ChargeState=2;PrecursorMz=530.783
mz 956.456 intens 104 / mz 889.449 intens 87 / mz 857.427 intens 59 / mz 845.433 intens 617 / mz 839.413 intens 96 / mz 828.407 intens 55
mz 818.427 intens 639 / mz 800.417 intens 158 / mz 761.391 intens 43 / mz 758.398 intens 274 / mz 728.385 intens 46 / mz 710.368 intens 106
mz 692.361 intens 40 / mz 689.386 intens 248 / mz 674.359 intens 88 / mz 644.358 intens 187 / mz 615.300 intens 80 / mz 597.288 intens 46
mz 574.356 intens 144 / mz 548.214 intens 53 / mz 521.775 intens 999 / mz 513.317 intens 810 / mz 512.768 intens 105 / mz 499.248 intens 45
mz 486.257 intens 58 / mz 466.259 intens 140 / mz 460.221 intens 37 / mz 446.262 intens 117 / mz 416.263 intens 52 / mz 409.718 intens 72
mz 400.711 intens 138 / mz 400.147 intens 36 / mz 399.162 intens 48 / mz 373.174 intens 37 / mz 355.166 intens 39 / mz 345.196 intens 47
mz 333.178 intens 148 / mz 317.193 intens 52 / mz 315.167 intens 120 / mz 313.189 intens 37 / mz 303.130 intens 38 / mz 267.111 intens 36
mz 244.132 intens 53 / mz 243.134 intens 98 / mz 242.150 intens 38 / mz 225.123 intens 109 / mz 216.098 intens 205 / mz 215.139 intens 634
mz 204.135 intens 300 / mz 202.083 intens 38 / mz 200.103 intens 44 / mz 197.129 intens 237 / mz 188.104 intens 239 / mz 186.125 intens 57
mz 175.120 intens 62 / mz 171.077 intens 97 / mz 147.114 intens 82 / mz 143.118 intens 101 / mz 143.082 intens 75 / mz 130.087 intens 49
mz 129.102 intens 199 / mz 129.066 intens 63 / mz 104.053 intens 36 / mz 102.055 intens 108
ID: EIEDKIEGK
Confidence: near certain
Modified residues: none | Elemental formula: C45H77N11O18 | Cleavages seen: 8 of 8 | Source protein: DUF22 domain-containing protein (MMP1047, Q6LYE4) | Taxon: Methanococcus maripaludis | Neutral mass: 1059.551 Da
Fragment matches: 521.78 -> p-H2O++, 818.43 -> y7+, 215.14 -> a2+, 204.14 -> y2+, 689.39 -> y6+, 129.10 -> y1-H2O+, 800.42 -> y7-H2O+, 333.18 -> y3+, 574.36 -> y5+, 466.26 -> y8++, 400.71 -> y7-H2O++, 315.17 -> y3-H2O+, 446.26 -> y4+, 225.12 -> b2-H2O+, 102.06 -> a1+, 710.37 -> b6-H2O+, 243.13 -> b2+, 839.41 -> b7-H2O+, 147.11 -> y1+, 615.30 -> b5+, 409.72 -> y7++, 857.43 -> b7+, 486.26 -> int IEDK, 186.13 -> y2-H2O+, 244.13 -> int DK, 130.09 -> y1-NH3+, 345.20 -> y6++, 728.39 -> b6+, 597.29 -> b5-H2O+, 373.17 -> int EDK

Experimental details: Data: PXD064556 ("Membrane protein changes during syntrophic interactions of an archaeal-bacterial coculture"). Organisms in this study: Nitratidesulfovibrio vulgaris str. Hildenborough and Methanococcus maripaludis S2. The sample: treatment: monoculture; material: whole cells; medium: CCMA medium, anaerobic, 37 °C; time: stationary phase. Digestion was done with trypsin. Note that the data were acquired on Orbitrap Exploris 480 with HCD fragmentation.